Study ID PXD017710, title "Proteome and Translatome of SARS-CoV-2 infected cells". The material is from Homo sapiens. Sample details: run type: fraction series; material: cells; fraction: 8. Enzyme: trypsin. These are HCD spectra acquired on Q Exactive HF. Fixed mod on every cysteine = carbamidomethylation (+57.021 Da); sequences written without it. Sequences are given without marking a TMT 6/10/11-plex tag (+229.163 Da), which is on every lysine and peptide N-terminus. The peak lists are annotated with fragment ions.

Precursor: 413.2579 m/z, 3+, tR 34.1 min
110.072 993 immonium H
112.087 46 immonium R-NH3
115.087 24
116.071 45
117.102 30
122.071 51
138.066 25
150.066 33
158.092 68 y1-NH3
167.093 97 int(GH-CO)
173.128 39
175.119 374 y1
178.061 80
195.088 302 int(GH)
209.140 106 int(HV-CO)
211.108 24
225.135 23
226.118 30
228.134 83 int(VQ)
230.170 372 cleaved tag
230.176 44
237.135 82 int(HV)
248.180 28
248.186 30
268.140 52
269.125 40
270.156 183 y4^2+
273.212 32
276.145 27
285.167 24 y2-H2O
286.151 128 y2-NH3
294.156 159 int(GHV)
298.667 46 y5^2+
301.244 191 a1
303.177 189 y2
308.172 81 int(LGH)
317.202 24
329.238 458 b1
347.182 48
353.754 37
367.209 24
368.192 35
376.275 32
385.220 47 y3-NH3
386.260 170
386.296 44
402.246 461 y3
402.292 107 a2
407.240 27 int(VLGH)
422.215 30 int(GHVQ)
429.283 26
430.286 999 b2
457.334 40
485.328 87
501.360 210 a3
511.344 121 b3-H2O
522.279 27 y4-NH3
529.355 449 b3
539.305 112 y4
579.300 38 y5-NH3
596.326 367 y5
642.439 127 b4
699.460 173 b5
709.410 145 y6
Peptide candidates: {"VTVLGHVQR": "high"}
Bonds covered: 8 of 8; Observed mass: 1236.752 Da